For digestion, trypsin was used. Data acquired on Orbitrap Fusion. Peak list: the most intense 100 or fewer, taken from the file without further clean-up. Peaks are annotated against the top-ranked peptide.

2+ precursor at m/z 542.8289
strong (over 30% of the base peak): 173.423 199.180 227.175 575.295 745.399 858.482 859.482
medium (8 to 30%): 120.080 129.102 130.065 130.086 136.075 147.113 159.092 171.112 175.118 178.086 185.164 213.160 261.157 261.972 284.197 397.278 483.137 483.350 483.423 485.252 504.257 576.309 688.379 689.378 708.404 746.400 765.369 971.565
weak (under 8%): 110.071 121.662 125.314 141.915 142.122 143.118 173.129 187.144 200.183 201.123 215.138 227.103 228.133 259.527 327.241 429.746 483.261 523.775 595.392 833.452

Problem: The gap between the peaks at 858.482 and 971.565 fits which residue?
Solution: Gap 113.083: leucine or isoleucine (L/I), residue mass 113.084.

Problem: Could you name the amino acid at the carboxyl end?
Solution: Lysine, i.e. K.

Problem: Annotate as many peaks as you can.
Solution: 147.113 y1 +K; 261.157 y2 +N; 504.257 y4 +GW; 575.295 y5 +A; 688.379 y6 +I; 745.399 y7 +G; 858.482 y8 +I; 429.746 y8^2; 971.565 y9 +L; 227.175 b2 +LL; 397.278 b4 +IG; 129.102 y1-H2O; 130.086 y1-NH3; 199.180 a2; 143.118 internal-IG-CO; 171.112 internal-IG; 284.197 internal-LIG; 159.092 Imm-W; 200.183 a2 13C; 689.378 y6 13C; 746.400 y7 13C; 859.482 y8 13C

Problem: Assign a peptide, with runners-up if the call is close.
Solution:
1. LLIGIAGWNK (99%)

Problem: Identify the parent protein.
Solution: Hydrolase, NUDIX family (CLOSTASPAR_01049, C0CVP6, [Clostridium] asparagiforme), residues 164 to 173.

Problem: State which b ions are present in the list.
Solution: b2 and b4.

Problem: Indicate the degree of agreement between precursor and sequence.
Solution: The error is -0.8 ppm, given a calculated m/z of 542.8293.

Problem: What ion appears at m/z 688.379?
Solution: The peak at m/z 688.379 belongs to y6, i.e. the last 6 residues (IAGWNK), charge 1+.